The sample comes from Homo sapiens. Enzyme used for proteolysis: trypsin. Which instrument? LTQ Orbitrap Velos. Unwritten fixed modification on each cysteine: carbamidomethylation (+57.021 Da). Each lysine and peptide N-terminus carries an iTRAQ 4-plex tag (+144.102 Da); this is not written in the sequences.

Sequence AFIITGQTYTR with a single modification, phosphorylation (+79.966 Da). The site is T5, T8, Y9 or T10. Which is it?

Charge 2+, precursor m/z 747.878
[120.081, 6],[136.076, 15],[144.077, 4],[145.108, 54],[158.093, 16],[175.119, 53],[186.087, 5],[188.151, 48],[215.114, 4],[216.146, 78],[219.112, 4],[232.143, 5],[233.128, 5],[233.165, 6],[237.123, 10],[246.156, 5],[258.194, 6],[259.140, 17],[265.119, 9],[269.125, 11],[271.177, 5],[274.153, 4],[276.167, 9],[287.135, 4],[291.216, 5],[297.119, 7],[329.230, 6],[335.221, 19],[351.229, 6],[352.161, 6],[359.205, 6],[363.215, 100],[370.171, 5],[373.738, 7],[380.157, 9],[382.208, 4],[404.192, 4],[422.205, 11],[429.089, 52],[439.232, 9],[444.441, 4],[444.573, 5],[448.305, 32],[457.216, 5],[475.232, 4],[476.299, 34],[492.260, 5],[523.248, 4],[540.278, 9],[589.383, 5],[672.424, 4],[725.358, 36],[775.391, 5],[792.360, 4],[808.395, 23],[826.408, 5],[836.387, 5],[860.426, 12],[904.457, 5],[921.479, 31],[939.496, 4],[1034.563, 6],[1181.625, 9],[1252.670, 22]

The answer is T5, corresponding to AFIIT[Phospho]GQTYTR. Putting the modification on T5 matches y4 at 540.278 and y6 at 725.358; putting it on T8 does not. Judged by y3 at 439.232, y4 at 540.278 and y6 at 725.358, the fit is to T5 and not to Y9. T5, not T10, is consistent with y2 at 276.167, y3 at 439.232 and y6 at 725.358.

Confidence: 0.99
Identified fragments: immonium F (120.081); immonium Y (136.076); whole tag (145.108); y1-NH3 (158.093); y1 (175.119); internal GQ (186.087); a1 (188.151); b1 (216.146); internal TY-CO (237.123); y2-NH3 (259.140); internal TY (265.119); internal GQT-H2O (269.125); y2 (276.167); internal GQT (287.135); a2 (335.221); b2 (363.215); y3-NH3 (422.205); y3 (439.232); a3 (448.305); b3 (476.299); y4-NH3 (523.248); y4 (540.278); b4 (589.383); b5-H3PO4 (672.424); y6 (725.358); y7-H3PO4 (808.395); y8-H3PO4 (921.479); y9-H3PO4 (1034.563); y10-H3PO4 (1181.625)